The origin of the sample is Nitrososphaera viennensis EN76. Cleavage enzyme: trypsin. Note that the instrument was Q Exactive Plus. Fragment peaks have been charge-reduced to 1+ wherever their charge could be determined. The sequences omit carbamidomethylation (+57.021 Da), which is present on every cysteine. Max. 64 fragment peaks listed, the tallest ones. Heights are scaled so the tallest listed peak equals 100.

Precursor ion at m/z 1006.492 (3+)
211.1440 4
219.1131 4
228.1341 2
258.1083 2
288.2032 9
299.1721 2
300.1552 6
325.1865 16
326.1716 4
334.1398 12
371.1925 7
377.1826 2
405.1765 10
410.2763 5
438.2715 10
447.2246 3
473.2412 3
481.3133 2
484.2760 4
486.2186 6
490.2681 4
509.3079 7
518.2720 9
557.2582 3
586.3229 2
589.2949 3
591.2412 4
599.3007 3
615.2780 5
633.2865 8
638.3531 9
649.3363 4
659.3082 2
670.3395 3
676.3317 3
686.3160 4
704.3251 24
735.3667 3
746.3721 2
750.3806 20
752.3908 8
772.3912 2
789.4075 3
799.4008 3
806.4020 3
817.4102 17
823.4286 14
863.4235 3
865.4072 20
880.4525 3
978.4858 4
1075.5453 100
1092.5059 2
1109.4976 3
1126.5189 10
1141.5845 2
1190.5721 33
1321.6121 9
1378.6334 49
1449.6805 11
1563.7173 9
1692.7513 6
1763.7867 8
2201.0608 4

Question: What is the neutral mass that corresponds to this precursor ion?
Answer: 3016.454 Da, from (m/z − 1.00728) × 3.

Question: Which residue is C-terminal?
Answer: R (arginine).

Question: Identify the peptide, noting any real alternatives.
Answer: FADALDAIPLNLAENAGMDPIDTMTELR - 0.99

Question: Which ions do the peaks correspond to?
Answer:
mz,ion
288.2032,y2
649.3363,y5
750.3806,y6
865.4072,y7
978.4858,y8
1075.5453,y9
1190.5721,y10
1321.6121,y11
1378.6334,y12
1449.6805,y13
1563.7173,y14
1692.7513,y15
1763.7867,y16
2201.0608,y20
219.1131,b2
334.1398,b3
405.1765,b4
633.2865,b6
704.3251,b7
817.4102,b8
1141.5845,b11
615.2780,b6-18
686.3160,b7-18
799.4008,b8-18
377.1826,a4
676.3317,a7
211.1440,int. IP
228.1341,int. LN
258.1083,int. ADA
299.1721,int. NLA
300.1552,int. DAL
325.1865,int. PLN
326.1716,int. DPI
371.1925,int. ADAL
438.2715,int. IPLN
509.3079,int. PLNLA
638.3531,int. PLNLAE
659.3082,int. PIDTMT